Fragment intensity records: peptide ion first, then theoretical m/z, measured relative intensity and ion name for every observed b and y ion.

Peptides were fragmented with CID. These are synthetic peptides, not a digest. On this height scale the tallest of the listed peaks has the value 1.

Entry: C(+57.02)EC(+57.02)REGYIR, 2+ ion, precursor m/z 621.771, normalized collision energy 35
175.119[0.022] "y1+"|288.203[0.034] "y2+"|290.081[0.051] "b2+"|368.131[0.015] "b5++"|397.219[0.038] "y6++"|450.111[0.030] "b3+"|451.266[0.031] "y3+"|477.235[1.000] "y7++"|508.288[0.338] "y4+"|534.716[0.038] "b8++"
541.756[0.033] "y8++"|606.212[0.111] "b4+"|637.330[0.174] "y5+"|735.255[0.190] "b5+"|792.276[0.041] "b6+"|793.432[0.029] "y6+"|955.340[0.186] "b7+"|1068.424[0.282] "b8+"

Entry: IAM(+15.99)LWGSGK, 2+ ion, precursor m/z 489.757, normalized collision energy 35
147.113[0.014] "y1+"|185.128[0.228] "b2+"|204.134[0.032] "y2+"|267.637[0.001] "y5++"|291.166[0.080] "y3+"|332.164[0.334] "b3+"|348.188[0.369] "y4+"|397.697[0.530] "y7++"|433.215[0.219] "y8++"|445.248[0.191] "b4+"
534.267[0.497] "y5+"|631.327[0.209] "b5+"|647.351[0.699] "y6+"|688.349[0.066] "b6+"|775.381[0.037] "b7+"|794.387[1.000] "y7+"|832.402[0.020] "b8+"|865.424[0.294] "y8+"

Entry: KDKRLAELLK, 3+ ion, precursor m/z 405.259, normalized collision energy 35
147.113[0.152] "y1+"|187.144[0.020] "y3++"|244.129[0.144] "b2+"|260.197[0.023] "y2+"|287.184[0.004] "y5++"|321.208[0.005] "b5++"|356.727[0.024] "b6++"|372.224[0.025] "b3+"|373.281[0.093] "y3+"|421.248[0.080] "b7++"
421.777[0.080] "y7++"|477.790[0.130] "b8++"|485.824[1.000] "y8++"|502.324[0.030] "y4+"|534.332[0.733] "b9++"|543.338[0.636] "y9++"|573.361[0.012] "y5+"|641.409[0.001] "b5+"|686.445[0.017] "y6+"|712.446[0.010] "b6+"
841.489[0.004] "b7+"|842.546[0.012] "y7+"|954.573[0.005] "b8+"|970.641[0.001] "y8+"

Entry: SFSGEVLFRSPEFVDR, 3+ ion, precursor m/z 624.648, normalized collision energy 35
175.119[0.001] "y1+"|235.108[0.051] "b2+"|290.146[0.002] "y2+"|322.140[0.014] "b3+"|333.166[0.001] "y5++"|379.161[0.001] "b4+"|381.693[0.026] "y6++"|389.214[0.007] "y3+"|425.209[0.013] "y7++"|503.259[0.079] "y8++"
508.204[0.011] "b5+"|512.267[0.081] "b9++"|536.283[0.016] "y4+"|555.783[0.042] "b10++"|576.793[0.099] "y9++"|604.309[0.005] "b11++"|607.272[0.032] "b6+"|633.336[0.135] "y10++"|665.325[0.005] "y5+"|668.830[0.006] "b12++"
682.870[0.135] "y11++"|720.356[0.021] "b7+"|742.364[0.005] "b13++"|747.391[0.035] "y12++"|762.378[0.045] "y6+"|775.902[0.226] "y13++"|791.899[0.005] "b14++"|819.418[1.000] "y14++"|849.410[0.072] "y7+"|849.412[0.072] "b15++"
867.425[0.016] "b8+"|892.952[0.006] "y15++"|1005.511[0.001] "y8+"|1023.526[0.005] "b9+"|1110.558[0.016] "b10+"|1207.611[0.001] "b11+"|1336.653[0.001] "b12+"

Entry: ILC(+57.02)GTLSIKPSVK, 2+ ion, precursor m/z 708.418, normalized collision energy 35
227.175[0.052] "b2+"|246.181[0.038] "y2+"|333.213[0.050] "y3+"|336.226[0.134] "y6++"|387.206[0.253] "b3+"|430.266[0.397] "y4+"|436.284[0.039] "y8++"|444.228[0.069] "b4+"|486.808[0.104] "y9++"|515.319[0.211] "y10++"
542.315[0.061] "b10++"|545.275[0.131] "b5+"|558.361[0.401] "y5+"|585.831[0.085] "b11++"|595.334[1.000] "y11++"|635.365[0.394] "b12++"|658.359[0.173] "b6+"|671.445[0.417] "y6+"|745.391[0.123] "b7+"|758.477[0.357] "y7+"
858.475[0.091] "b8+"|871.561[0.263] "y8+"|972.609[0.107] "y9+"|986.570[0.083] "b9+"|1029.630[0.914] "y10+"|1083.623[0.021] "b10+"|1170.655[0.042] "b11+"|1189.661[0.224] "y11+"|1269.724[0.157] "b12+"|1302.745[0.004] "y12+"

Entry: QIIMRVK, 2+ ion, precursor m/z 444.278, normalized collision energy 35
147.113[0.153] "y1+"|242.150[0.523] "b2+"|246.181[0.075] "y2+"|267.165[0.040] "y4++"|321.691[0.028] "b5++"|323.707[0.109] "y5++"|355.234[0.084] "b3+"|371.226[0.332] "b6++"|380.249[0.073] "y6++"|402.282[0.156] "y3+"
486.274[0.015] "b4+"|533.323[0.329] "y4+"|642.376[0.035] "b5+"|646.407[1.000] "y5+"|741.444[0.219] "b6+"|759.491[0.149] "y6+"

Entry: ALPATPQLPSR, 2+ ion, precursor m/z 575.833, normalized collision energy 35
175.119[0.001] "y1+"|185.128[0.004] "b2+"|262.151[0.001] "y2+"|282.181[0.004] "b3+"|349.203[0.001] "y6++"|353.218[0.008] "b4+"|359.204[0.019] "y3+"|399.727[0.002] "y7++"|435.246[0.001] "y8++"|454.266[0.049] "b5+"
472.288[0.003] "y4+"|483.772[1.000] "y9++"|540.314[0.002] "y10++"|551.319[0.001] "b6+"|600.346[0.002] "y5+"|679.377[0.002] "b7+"|697.399[0.100] "y6+"|792.461[0.015] "b8+"|798.447[0.027] "y7+"|869.484[0.008] "y8+"
889.514[0.001] "b9+"|966.537[0.028] "y9+"|976.546[0.001] "b10+"

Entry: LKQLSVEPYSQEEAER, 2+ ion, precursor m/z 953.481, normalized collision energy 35
304.162[0.001] "y2+"|370.245[0.029] "b3+"|375.199[0.015] "y3+"|448.266[0.007] "b8++"|483.329[0.033] "b4+"|504.241[0.027] "y4+"|506.223[0.001] "y8++"|554.749[0.004] "y9++"|570.361[0.019] "b5+"|573.314[0.001] "b10++"
619.270[0.004] "y10++"|633.284[0.043] "y5+"|637.343[0.003] "b11++"|668.804[0.010] "y11++"|669.429[0.110] "b6+"|761.342[0.026] "y6+"|766.386[0.002] "b13++"|768.862[0.002] "y13++"|798.472[0.214] "b7+"|832.892[0.030] "y14++"
848.374[0.068] "y7+"|866.425[0.007] "b15++"|895.525[0.008] "b8+"|896.939[0.054] "y15++"|1011.438[0.030] "y8+"|1058.588[0.026] "b9+"|1108.491[1.000] "y9+"|1145.620[0.017] "b10+"|1237.533[0.590] "y10+"|1273.679[0.014] "b11+"
1336.602[0.204] "y11+"|1402.721[0.025] "b12+"|1423.634[0.293] "y12+"|1531.764[0.021] "b13+"|1536.718[0.121] "y13+"|1602.801[0.011] "b14+"|1664.776[0.049] "y14+"|1731.844[0.035] "b15+"

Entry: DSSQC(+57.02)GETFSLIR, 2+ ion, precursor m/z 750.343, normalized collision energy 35
288.203[0.228] "y2+"|290.098[0.011] "b3+"|401.287[0.221] "y3+"|418.157[0.081] "b4+"|433.243[0.050] "y7++"|488.319[0.827] "y4+"|541.769[0.021] "y9++"|578.188[0.281] "b5+"|605.798[0.349] "y10++"|635.209[0.504] "b6+"
635.388[0.504] "y5+"|649.314[0.666] "y11++"|692.830[0.156] "y12++"|736.435[0.784] "y6+"|764.252[0.198] "b7+"|865.299[0.404] "b8+"|865.478[0.404] "y7+"|922.499[0.862] "y8+"|1012.368[0.345] "b9+"|1082.530[1.000] "y9+"
1099.400[0.136] "b10+"|1210.589[0.066] "y10+"|1212.484[0.156] "b11+"|1297.620[0.021] "y11+"|1325.568[0.302] "b12+"|1384.653[0.005] "y12+"